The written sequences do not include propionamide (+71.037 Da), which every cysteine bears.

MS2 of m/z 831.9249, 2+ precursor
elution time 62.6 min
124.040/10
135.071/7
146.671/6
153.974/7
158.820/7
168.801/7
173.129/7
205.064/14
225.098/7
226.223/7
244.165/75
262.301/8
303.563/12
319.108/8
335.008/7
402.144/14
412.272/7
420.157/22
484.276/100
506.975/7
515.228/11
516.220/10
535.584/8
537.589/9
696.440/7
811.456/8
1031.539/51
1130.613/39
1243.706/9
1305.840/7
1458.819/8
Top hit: GM(+15.99)NTLVGYDLVPE(+14.02)PK
Assignment confidence: 90%
Also possible: nothing close
Molecular formula: C74H119N17O24S
Mass error: +1.1 ppm
Explained intensity: 73%
Bond coverage: 9 of 14
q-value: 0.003
From protein: Cytochrome c oxidase subunit 5A, mitochondrial (COX5A, P00426)
Taxon: Bos taurus
Neutral mass: 1661.835 Da
Annotation:
y(2): 244.165
y(4): 484.276
y(6): 696.440
y(7): 811.456
y(9): 1031.539
y(10): 1130.613
y(11): 1243.706
b(2): 205.064
b(3): 319.108
b(4): 420.157
b(4)-H2O: 402.144
b(5)-H2O: 515.228
b(5)-NH3: 516.220

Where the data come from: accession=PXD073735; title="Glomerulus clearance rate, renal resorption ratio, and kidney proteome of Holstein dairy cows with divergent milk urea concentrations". The sample under study is from Bos taurus. Sample details: strain: German Holstein; material: kidney cortex and medulla; medium: total mixed ration, 15% crude protein. Proteins were digested with trypsin. The spectra were recorded on Q Exactive HF.